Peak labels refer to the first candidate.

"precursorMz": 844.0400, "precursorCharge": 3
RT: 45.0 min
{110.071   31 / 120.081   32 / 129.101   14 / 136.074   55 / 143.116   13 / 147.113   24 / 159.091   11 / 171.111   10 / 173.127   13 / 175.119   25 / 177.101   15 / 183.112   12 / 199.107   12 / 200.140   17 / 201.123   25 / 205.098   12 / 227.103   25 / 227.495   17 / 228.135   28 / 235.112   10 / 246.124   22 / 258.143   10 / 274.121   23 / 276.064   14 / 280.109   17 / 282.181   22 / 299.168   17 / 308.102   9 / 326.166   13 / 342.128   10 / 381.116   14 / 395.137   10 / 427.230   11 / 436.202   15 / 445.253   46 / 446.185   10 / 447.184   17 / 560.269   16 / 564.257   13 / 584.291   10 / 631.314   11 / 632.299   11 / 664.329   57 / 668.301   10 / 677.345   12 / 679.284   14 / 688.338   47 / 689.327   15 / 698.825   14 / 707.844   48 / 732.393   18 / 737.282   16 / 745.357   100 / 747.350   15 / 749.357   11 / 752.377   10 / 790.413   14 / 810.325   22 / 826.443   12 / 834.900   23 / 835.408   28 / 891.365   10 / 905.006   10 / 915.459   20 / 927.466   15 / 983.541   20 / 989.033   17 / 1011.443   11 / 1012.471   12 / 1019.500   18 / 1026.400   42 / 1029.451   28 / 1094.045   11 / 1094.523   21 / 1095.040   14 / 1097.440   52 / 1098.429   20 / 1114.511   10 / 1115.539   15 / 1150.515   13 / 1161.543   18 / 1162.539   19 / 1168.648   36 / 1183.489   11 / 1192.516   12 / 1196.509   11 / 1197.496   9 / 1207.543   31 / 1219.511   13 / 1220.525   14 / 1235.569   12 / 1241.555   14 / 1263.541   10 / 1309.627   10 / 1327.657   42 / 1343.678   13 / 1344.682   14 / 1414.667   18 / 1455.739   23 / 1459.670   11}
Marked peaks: 136.07 -> Y immonium | 1097.44 -> y10 | 688.34 -> b6 | 1026.40 -> y9 | 1029.45 -> b9 | 201.12 -> b2 | 147.11 -> y1 | 282.18 -> b3-H2O | 810.33 -> y7 | 436.20 -> y4 | 129.10 -> y1-H2O | 679.28 -> y6 | 173.13 -> a2 | 183.11 -> b2-H2O | 1192.52 -> b10 | 1011.44 -> b9-H2O | 1196.51 -> y11 | 258.14 -> internal-VAS | 342.13 -> internal-PED | 1263.54 -> b11
Likeliest peptide: VTVVC(cam)EPEDYAAVASEMQDSDSK 98%
Mods: carbamidomethylation on C5
Formula: C104H164N26O43S2
Calculated mass: 2529.0887 Da
Explained intensity: 23%
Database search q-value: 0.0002
Protein's organism: Bos taurus
Neutral mass: 2529.098 Da
Order taken from the database: V1-T2, V3-E6, P7-D9, S15-E16, Q18-D19, S20-S22

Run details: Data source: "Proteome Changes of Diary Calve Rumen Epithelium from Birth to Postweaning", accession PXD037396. The origin of the sample is Bos taurus. Experimental condition: strain: Holstein; material: rumen epithelium. Protein digestion was performed with trypsin. Fragmentation: HCD; instrument: Q Exactive HF.